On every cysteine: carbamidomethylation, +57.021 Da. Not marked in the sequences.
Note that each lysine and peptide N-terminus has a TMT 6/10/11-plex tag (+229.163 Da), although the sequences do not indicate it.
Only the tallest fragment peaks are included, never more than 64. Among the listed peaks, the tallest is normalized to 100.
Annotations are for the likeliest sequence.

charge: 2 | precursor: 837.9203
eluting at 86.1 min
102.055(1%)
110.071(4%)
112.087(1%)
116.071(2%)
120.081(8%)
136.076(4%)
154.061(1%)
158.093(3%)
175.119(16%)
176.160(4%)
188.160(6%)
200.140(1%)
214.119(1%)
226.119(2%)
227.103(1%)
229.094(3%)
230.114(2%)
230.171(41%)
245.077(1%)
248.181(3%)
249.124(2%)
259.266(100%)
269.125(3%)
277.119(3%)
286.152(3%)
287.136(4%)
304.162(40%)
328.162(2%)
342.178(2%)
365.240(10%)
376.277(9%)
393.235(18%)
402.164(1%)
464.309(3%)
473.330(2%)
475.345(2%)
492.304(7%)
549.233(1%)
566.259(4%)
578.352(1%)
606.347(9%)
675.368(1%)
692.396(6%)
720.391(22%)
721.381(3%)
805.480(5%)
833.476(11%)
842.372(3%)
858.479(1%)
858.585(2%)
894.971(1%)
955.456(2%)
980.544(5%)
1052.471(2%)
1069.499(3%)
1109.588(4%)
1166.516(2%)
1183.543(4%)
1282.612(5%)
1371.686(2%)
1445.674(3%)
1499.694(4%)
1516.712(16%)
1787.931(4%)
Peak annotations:
  175.12 y1
  304.16 y2
  566.26 y4
  842.37 y6
  955.46 y7
  1069.50 y8
  1183.54 y9
  1282.61 y10
  393.24 b1
  492.30 b2
  606.35 b3
  720.39 b4
  833.48 b5
  980.54 b6
  1109.59 b7
  1371.69 b9
  158.09 y1-NH3
  286.15 y2-H2O
  287.14 y2-NH3
  402.16 y3-NH3
  549.23 y4-NH3
  1052.47 y8-NH3
  1166.52 y9-NH3
  365.24 a1
  464.31 a2
  578.35 a3
  692.40 a4
  805.48 a5
  214.12 int VN
  229.09 int NN
  245.08 int DE
  249.12 int FE-CO
  277.12 int FE
  328.16 int VNN
  342.18 int NNI
  102.06 E immonium
  112.09 R-NH3 immonium
  120.08 F immonium
  136.08 Y immonium
  230.17 whole tag
Leading candidate: YVNNIFEFDER
Est. probability: 0.99
Mass error: +0.5 ppm | Bonds covered: 9 of 10 | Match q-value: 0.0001 | Protein's organism: Bacillus subtilis | Measured neutral mass: 1673.826 Da

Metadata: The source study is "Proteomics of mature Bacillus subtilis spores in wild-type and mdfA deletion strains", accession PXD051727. Taxonomy: Bacillus subtilis PY79. Sample details: strain: PY79; material: mature spores; extract: high pH reversed-phase peptide fraction; fraction: 3. The digesting enzyme was trypsin. Instrument = Orbitrap Fusion.